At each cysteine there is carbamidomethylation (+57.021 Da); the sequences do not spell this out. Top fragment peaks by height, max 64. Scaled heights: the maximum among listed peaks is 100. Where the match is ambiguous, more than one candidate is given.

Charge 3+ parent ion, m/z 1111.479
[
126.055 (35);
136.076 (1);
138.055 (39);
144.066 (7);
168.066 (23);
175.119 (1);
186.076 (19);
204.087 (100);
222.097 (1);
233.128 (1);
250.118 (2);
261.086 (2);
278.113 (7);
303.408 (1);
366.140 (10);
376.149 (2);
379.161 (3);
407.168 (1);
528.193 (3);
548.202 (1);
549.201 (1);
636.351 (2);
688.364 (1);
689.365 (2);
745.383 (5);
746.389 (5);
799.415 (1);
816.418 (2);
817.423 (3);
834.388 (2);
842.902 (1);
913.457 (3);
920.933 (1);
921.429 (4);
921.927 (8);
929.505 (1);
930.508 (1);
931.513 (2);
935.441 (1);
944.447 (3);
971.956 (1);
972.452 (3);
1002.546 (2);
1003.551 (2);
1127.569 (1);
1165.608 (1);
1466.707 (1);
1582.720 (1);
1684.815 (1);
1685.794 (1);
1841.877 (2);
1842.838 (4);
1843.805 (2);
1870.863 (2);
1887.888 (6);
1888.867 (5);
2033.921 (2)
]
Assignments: 175.12 (y1 +R), 636.35 (y5), 799.42 (y6 +Y), 913.46 (y7 +N), 138.06 (HexNAc fragment oxonium), 144.07 (HexNAc fragment oxonium), 168.07 (HexNAc-2H2O oxonium), 186.08 (HexNAc-H2O oxonium), 204.09 (HexNAc oxonium), 366.14 (HexHexNAc oxonium), 528.19 (Hex2HexNAc oxonium), 842.90 (Y0++), 944.45 (Y1++), 1684.82 (Y0), 1887.89 (Y1), 2033.92 (Y1+Fuc), 250.12 (internal NY-CO), 278.11 (internal NY), 136.08 (imm Y)
ID: QADNETINYSNFLR + an N-glycan of composition HexNAc5Hex3Fuc1 (+1647.613 Da) (site open)
Probability correct: 90%
Other contenders: none found
Observed mass: 3331.415 Da

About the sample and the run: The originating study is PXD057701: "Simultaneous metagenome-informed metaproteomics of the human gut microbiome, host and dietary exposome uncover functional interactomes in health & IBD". Organisms in this study: Homo sapiens and Mus musculus. Digested with trypsin. Fragment ions were generated by HCD.